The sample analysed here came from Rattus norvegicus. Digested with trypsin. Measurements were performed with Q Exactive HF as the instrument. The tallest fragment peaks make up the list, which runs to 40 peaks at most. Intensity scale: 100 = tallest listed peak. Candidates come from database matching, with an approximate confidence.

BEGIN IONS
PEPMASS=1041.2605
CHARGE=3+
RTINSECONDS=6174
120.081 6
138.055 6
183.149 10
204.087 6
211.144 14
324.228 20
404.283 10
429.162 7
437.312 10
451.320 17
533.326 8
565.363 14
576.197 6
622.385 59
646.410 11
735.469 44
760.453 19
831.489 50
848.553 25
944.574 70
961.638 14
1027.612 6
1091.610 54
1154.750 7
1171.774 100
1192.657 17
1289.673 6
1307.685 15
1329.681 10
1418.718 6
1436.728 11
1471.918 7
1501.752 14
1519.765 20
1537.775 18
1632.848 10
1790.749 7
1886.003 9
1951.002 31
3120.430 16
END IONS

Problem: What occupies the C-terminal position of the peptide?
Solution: That is lysine (K).

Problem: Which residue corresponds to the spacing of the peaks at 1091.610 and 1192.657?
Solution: Observed 101.047, residue mass 101.048, matched to threonine (T).

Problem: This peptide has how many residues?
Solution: 23 residues long.

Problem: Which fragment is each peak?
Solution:
451.320 → y1
565.363 → y2
622.385 → y3
735.469 → y4
848.553 → y5
961.638 → y6
1171.774 → y8
1471.918 → y11
404.283 → b1
533.326 → b2
646.410 → b3
760.453 → b4
831.489 → b5
944.574 → b6
1091.610 → b7
1192.657 → b8
1307.685 → b9
1436.728 → b10
1537.775 → b11
1951.002 → b15
1154.750 → y8-NH3
1027.612 → b7-CH4SO
1289.673 → b9-H2O
1418.718 → b10-H2O
1519.765 → b11-H2O
1632.848 → b12-H2O
183.149 → PI-CO internal
211.144 → PI internal
324.228 → PIL internal
437.312 → PILI internal

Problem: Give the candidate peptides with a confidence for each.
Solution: (+304.21)-VELNALM(+15.99)TDETISNVPILILGNK(+304.21)
Chance of being right: 99%

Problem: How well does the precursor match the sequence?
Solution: Compared with the calculated m/z (1041.2607), the error amounts to -0.1 ppm.

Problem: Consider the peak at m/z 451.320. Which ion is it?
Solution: The annotation at m/z 451.320 is y1, which stands for the last residue (K), charge 1+.